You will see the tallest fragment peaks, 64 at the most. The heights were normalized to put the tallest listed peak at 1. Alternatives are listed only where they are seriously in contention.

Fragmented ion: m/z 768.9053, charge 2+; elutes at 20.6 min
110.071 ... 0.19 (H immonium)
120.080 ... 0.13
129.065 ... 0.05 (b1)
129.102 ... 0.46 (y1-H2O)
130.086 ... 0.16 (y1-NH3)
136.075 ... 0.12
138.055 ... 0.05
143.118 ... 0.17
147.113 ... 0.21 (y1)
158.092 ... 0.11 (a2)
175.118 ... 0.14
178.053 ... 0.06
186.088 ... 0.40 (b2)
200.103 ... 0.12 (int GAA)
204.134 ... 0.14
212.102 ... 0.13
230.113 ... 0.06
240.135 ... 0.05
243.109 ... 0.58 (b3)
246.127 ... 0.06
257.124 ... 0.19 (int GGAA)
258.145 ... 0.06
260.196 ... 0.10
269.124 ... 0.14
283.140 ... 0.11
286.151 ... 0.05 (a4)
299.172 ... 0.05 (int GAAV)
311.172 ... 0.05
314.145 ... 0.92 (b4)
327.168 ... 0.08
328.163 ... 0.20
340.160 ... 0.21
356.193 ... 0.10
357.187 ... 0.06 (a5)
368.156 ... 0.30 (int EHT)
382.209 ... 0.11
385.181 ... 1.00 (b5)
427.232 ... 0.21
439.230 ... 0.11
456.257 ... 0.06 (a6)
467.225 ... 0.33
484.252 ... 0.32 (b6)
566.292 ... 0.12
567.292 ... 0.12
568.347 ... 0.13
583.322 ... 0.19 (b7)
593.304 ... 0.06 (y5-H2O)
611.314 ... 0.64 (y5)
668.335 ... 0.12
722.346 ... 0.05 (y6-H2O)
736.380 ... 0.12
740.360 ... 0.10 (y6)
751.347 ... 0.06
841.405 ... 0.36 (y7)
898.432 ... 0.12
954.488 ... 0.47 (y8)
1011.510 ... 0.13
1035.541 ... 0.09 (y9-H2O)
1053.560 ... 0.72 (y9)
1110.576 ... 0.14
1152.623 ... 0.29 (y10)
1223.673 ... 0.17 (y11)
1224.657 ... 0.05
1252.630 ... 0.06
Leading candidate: (cam)-AGGAAVVITEPEHTK
ID confidence: probable
Monoisotopic mass: 1535.7944 Da
Bond coverage: 11 of 14
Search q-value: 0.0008
Protein match: Protein RCC2 (RCC2, Q9P258)
Protein positions: 78-92
Residues the ladder does not order: P11-T14

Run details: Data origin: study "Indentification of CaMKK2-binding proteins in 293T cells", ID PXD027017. The specimen is from Homo sapiens. Sample details: strain: HEK293T; material: cells; genotype: overexpression of Flag-CaMKK2; treatment: pull-down with bait Flag-CaMKK2; extract: anti-Flag immunoprecipitate. Proteolytic enzyme: trypsin. MS2 spectra: HCD, acquired on Q Exactive.